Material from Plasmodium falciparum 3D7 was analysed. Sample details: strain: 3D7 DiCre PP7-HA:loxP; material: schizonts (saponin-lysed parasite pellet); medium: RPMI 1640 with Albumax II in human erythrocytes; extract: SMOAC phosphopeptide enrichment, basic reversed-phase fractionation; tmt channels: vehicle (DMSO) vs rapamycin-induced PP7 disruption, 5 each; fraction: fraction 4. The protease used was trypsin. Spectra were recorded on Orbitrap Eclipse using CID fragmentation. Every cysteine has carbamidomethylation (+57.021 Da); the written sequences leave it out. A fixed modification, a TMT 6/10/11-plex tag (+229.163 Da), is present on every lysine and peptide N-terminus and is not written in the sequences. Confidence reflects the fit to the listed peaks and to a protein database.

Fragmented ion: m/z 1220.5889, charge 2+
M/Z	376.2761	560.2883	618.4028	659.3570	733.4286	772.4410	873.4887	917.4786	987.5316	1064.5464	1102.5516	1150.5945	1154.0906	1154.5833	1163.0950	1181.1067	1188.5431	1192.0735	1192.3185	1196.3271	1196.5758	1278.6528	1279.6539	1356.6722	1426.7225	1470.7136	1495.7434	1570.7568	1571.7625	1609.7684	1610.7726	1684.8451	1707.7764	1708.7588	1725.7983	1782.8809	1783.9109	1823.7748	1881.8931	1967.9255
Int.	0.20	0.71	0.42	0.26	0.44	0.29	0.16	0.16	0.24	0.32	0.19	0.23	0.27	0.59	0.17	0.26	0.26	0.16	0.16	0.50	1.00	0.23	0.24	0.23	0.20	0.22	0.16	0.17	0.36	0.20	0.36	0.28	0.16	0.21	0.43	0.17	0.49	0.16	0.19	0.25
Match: TNDVLTNYQFS[Phospho]DDEIK [high]
Formula: C98[13C]8H165N22[15N]2O39P | Theoretical neutral mass: 2439.1612 Da | Mass error: +0.8 ppm | Bonds covered: 10 of 15 | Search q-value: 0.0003 | From protein: Uncharacterized protein (PF3D7_0630100, C6KTD6) | Species: Plasmodium falciparum | Precursor neutral mass: 2439.163 Da | Order not fixed by the main ion series: T1-D3, F10-D12, E14-I15
Fragment assignments: 376.2761 [y1+], 560.2883 [b3+], 618.4028 [y3+], 659.3570 [b4+], 733.4286 [y4+], 772.4410 [b5+], 873.4887 [b6+], 917.4786 [y6-H3PO4+], 987.5316 [b7+], 1064.5464 [y7-H3PO4+], 1150.5945 [b8+], 1278.6528 [b9+], 1279.6539 [b9+ M+1], 1570.7568 [y11-H3PO4+], 1609.7684 [b12-H3PO4+], 1610.7726 [b12-H3PO4+ M+1]